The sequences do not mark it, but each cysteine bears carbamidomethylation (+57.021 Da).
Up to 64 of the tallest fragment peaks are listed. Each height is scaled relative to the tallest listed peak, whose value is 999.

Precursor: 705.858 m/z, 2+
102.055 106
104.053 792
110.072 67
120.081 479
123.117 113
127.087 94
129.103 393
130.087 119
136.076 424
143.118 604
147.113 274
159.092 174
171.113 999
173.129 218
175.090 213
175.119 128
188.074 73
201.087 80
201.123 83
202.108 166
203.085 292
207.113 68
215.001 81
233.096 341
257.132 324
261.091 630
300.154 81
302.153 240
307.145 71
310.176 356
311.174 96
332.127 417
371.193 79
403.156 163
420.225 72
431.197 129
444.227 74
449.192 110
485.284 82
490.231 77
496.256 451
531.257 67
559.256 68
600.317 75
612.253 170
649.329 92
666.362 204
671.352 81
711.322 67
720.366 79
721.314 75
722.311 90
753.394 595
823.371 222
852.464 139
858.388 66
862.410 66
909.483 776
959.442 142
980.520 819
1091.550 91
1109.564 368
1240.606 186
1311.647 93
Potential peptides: {"VAMEAGVSGLWYK": 0.99}
Modifications: none
Molecular formula: C65H99N15O18S
Calculated mass: 1409.7013 Da
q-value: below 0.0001
Taxon: Ectocarpus siliculosus
Order taken from the database: G9-L10
Peak annotations:
102.055 106 imm. E
104.053 792 imm. M
110.072 67 ?
120.081 479 ?
123.117 113 ?
127.087 94 ?
129.103 393 y1-H2O
130.087 119 y1-NH3
136.076 424 imm. Y
143.118 604 a2
147.113 274 y1
159.092 174 imm. W
171.113 999 b2
173.129 218 ?
175.090 213 int. AM-CO
175.119 128 ?
188.074 73 ?
201.087 80 int. EA
201.123 83 ?
202.108 166 ?
203.085 292 int. AM
207.113 68 ?
215.001 81 ?
233.096 341 int. ME-CO
257.132 324 ?
261.091 630 int. ME
300.154 81 ?
302.153 240 b3
307.145 71 ?
310.176 356 y2
311.174 96 ?
332.127 417 int. AME
371.193 79 ?
403.156 163 ?
420.225 72 ?
431.197 129 b4
444.227 74 int. SGLW
449.192 110 ?
485.284 82 ?
490.231 77 ?
496.256 451 y3
531.257 67 a6
559.256 68 b6
600.317 75 ?
612.253 170 ?
649.329 92 y5-NH3
666.362 204 y5
671.352 81 ?
711.322 67 ?
720.366 79 ?
721.314 75 ?
722.311 90 ?
753.394 595 y6
823.371 222 ?
852.464 139 y7
858.388 66 ?
862.410 66 ?
909.483 776 y8
959.442 142 ?
980.520 819 y9
1091.550 91 y10-H2O
1109.564 368 y10
1240.606 186 y11
1311.647 93 y12

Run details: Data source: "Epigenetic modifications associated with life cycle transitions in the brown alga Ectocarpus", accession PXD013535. The sample under study is from Ectocarpus siliculosus. Conditions of this sample: strain: Ec32; material: histones from isolated nuclei; extract: acid-extracted histones, SDS-PAGE gel band, protease digest. Enzyme: trypsin. The peptide ions were fragmented by HCD; the mass spectrometer was Q Exactive HF-X.